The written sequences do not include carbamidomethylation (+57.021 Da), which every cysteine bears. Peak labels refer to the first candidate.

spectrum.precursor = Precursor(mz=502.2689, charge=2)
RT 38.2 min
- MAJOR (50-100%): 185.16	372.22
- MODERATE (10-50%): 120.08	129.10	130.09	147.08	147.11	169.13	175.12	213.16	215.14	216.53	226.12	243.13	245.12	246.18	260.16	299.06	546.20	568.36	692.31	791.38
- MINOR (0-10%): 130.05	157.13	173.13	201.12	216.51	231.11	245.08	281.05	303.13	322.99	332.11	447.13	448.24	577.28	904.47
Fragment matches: y1 (147.11) | y2 (246.18) | y4 (448.24) | y5 (577.28) | y6 (692.31) | y7 (791.38) | y8 (904.47) | b2 (213.16) | y1-H2O (129.10) | y1-NH3 (130.09) | a2 (185.16) | DES internal (332.11)
Shortlist:
- VLVDESDVK - 0.99
Modified residues: none
Elemental formula: C43H74N10O17
Mass error: -0.1 ppm
Matched intensity: 44%
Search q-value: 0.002
From protein: NAD-specific glutamate dehydrogenase (GDH1, A0A229WGT6)
Location: 828-836
Order taken from the database: S6-D7

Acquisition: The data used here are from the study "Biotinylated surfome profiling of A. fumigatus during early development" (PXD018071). organism=Aspergillus fumigatus CEA10. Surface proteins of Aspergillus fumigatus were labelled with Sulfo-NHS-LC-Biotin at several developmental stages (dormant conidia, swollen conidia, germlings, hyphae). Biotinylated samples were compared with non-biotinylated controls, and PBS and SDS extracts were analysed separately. The proteins were cleaved with trypsin. The data come from Q Exactive HF.